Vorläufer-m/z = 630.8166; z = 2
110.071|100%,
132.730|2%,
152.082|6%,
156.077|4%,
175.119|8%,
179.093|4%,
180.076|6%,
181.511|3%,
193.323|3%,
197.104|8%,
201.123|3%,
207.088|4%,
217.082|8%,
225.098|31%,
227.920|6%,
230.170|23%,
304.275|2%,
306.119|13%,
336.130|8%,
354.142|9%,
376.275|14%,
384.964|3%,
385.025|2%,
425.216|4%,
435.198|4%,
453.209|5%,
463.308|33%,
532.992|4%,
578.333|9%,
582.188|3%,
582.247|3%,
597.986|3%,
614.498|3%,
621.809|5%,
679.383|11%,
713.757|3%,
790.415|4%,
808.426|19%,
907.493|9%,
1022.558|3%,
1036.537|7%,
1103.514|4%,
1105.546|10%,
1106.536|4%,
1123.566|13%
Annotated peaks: 376.275 y1 +K(tmt) | 463.308 y2 +S | 578.333 y3 +D | 679.383 y4 +T | 808.426 y5 +E | 907.493 y6 +V | 1036.537 y7 +E | 1123.566 y8 +S | 225.098 b2 +HS | 354.142 b3 +E | 453.209 b4 +V | 582.247 b5 +E | 790.415 y5-18 | 1106.536 y8-17 | 207.088 b2-18 | 336.130 b3-18 | 435.198 b4-18 | 197.104 a2 | 425.216 a4 | 621.809 precursor-18^2 | 217.082 int(SE) | 110.071 imm(H) | 230.170 cleaved tag
Proposed peptide: HSEVETDSK(tmt) (99%)
Molecular formula: C49[13C]4H86N13[15N]O21
Mass error: -0.8 ppm
Matched intensity: 77%
Cleavages seen: 8 of 8
Source protein: Cell growth-regulating nucleolar protein (LYAR, Q9NX58)
Residues: 275-283
Order taken from the database: none

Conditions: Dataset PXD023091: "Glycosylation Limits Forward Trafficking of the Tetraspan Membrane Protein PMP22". Species of origin: Homo sapiens. The sample: strain: HEK293; material: cell lysate; treatment: anti-myc co-immunoprecipitation (PMP22 bait); extract: anti-myc immunoprecipitate; method: TMT 6-plex, MudPIT LC-MS/MS. The proteins underwent trypsin digestion. The experiment used HCD for fragmentation.